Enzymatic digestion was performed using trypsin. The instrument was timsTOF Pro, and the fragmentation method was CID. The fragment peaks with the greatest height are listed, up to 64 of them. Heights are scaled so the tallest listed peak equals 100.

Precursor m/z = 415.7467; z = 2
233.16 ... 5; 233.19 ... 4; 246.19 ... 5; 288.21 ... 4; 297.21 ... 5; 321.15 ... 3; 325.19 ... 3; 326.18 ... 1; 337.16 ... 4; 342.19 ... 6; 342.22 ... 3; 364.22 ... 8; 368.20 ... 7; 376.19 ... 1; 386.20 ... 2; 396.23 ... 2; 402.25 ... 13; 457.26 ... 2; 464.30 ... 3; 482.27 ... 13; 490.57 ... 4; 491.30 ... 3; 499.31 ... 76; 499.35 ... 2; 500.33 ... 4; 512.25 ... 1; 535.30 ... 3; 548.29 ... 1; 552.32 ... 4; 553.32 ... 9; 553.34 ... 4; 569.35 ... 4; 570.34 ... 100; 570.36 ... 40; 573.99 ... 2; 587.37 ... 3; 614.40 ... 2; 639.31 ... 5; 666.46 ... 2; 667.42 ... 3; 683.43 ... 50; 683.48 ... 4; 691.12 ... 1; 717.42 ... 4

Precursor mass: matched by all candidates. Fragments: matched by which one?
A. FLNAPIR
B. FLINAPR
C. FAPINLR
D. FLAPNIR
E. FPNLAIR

Choice D (FLAPNIR). Compare the matched b and y ions: 4 for A, 4 for B, 4 for C, 6 for D and 3 for E.

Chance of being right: 0.99
Labelled peaks: 233.16 = a2+; 288.21 = y2+; 325.19 = int(PNI); 342.22 = y6++; 396.23 = int(LAPN); 402.25 = y3+; 482.27 = y4-NH3+; 499.31 = y4+; 553.32 = y5-NH3+; 570.34 = y5+; 683.43 = y6+